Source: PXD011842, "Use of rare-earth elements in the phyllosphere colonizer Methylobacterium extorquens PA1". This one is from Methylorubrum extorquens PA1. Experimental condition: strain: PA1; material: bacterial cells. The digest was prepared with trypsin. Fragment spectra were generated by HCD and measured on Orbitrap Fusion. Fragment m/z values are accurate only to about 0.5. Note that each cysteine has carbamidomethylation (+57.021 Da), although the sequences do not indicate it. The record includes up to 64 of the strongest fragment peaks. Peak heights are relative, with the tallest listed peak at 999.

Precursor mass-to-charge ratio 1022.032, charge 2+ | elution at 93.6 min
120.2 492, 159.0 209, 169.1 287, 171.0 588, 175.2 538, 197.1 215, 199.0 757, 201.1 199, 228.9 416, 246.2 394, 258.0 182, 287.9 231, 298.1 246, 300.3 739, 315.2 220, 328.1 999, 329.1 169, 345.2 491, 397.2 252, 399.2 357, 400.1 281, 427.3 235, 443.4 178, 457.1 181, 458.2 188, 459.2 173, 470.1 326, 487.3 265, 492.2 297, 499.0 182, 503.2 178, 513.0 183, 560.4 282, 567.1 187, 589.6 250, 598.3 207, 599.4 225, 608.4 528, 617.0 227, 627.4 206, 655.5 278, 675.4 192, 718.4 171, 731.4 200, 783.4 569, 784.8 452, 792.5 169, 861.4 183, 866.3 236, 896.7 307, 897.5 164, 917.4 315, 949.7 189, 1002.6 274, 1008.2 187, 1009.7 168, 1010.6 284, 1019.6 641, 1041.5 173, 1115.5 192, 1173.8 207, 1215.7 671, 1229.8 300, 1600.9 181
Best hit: VVEVASNDGYLLQYFVAR, 99%
PTMs: none; Elemental formula: C94H143N23O28; Matched intensity: 40%; Observed mass: 2042.049 Da; Order not fixed by the main ion series: A5-D8, G9-Y10
Annotated peaks:
- b3, 328.1
- b2, 199.0
- a3, 300.3
- a2, 171.0
- y6, 783.4
- y1, 175.2
- imm(F), 120.2
- y3, 345.2
- y2, 246.2
- a4, 399.2
- y7, 896.7
- y10, 1229.8
- y4, 492.2
- y5, 655.5
- b4, 427.3
- b6-18, 567.1
- y8, 1009.7